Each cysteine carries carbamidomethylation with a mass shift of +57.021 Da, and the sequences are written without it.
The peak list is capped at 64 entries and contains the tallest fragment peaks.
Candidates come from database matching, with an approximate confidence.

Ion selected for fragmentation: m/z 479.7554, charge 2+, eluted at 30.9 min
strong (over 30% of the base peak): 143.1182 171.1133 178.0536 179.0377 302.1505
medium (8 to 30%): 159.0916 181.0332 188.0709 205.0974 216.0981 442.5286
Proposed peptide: GILSANTPW
How sure: medium, 70%
Also possible: -
Interpreted peaks: y1 +W 205.10; y2 +P 302.15; b2 +GI 171.11; a2 143.12; internal-NT 216.10; immonium W 159.09

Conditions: Proteins were digested with trypsin. Spectra from Q Exactive.